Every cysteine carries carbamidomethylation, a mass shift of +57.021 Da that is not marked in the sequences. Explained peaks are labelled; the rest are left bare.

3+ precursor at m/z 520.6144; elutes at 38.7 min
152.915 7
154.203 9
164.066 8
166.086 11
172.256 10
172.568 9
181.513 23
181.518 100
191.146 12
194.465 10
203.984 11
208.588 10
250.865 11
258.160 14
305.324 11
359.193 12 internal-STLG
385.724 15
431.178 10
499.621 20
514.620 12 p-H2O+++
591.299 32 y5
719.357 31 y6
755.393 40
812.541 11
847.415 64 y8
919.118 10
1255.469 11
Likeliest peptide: VGVSTLGVGAQSEIDK (0.60)

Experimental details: This one is from Chlamydomonas reinhardtii. Experimental condition: strain: CC-4422 (dhc1b-3, mt+); genotype: dhc1b-3 temperature-sensitive dynein-2 heavy chain mutant; material: cilia; treatment: 34 °C for 10 hours, in situ DSSO cross-linking; medium: Tris-acetate-phosphate (TAP); extract: DSSO cross-linked peptides, size exclusion chromatography fraction; fraction: SEC C4. Cleavage enzyme: trypsin. The measurements were made on Orbitrap Eclipse.